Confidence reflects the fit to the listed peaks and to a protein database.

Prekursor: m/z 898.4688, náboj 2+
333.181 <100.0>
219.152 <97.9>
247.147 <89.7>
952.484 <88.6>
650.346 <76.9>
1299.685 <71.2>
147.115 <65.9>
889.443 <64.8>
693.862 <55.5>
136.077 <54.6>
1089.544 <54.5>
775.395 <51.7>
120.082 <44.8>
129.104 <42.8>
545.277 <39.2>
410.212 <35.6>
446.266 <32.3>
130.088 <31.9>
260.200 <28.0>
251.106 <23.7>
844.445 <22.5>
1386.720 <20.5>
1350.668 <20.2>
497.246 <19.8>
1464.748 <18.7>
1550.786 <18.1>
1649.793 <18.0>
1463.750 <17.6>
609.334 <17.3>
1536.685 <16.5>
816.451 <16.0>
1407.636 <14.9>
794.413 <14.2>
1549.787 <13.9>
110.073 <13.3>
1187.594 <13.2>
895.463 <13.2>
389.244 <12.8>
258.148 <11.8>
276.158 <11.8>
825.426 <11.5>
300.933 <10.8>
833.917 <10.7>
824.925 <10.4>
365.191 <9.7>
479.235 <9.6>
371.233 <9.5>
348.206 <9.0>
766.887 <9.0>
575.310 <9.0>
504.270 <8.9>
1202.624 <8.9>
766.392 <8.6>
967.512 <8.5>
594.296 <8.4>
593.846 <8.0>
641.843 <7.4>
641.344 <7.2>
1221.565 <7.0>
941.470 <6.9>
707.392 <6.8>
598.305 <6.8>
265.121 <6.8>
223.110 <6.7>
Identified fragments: 147.115 y1, 276.158 y2, 333.181 y3, 446.266 y4, 609.334 y5, 794.413 y7, 895.463 y8, 952.484 y9, 1089.544 y10, 545.277 y10++, 1202.624 y11, 1299.685 y12, 650.346 y12++, 1386.720 y13, 693.862 y13++, 1549.787 y14, 775.395 y14++, 824.925 y15++, 247.147 b2, 410.212 b3, 497.246 b4, 594.296 b5, 844.445 b7, 1187.594 b11, 1350.668 b12, 1463.750 b13, 129.104 y1-H2O, 130.088 y1-NH3, 258.148 y2-H2O, 641.344 y12-H2O++, 766.392 y14-H2O++, 766.887 y14-NH3++, 479.235 b4-H2O, 219.152 a2, 816.451 a7, 223.110 internal-YS-CO, 251.106 internal-YS, 348.206 internal-PLH, 110.073 imm(H), 120.082 imm(F), 136.077 imm(Y), 641.843 y12-H2O++ M+1, 825.426 y15++ M+1, 1464.748 b13 M+1, 1550.786 y14 M+1
Call: FVYSPLHGTGQYIGEK
Probability: 99%
Modified residues: none | Molecular formula: C84H122N20O24 | Cleavages seen: 14 of 15 | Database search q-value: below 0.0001 | Precursor neutral mass: 1794.923 Da | Residues whose order the peaks leave open: G10-Q11

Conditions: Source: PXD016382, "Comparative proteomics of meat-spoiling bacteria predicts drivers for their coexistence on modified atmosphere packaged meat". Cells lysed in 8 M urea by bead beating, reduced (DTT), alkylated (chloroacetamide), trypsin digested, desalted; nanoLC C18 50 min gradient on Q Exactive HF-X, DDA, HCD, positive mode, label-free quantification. The sample: material: bacterial cells; medium: meat simulation medium; time: exponential growth phase. The digest was prepared with trypsin. Fragmentation was carried out by HCD, with Q Exactive HF-X as the instrument.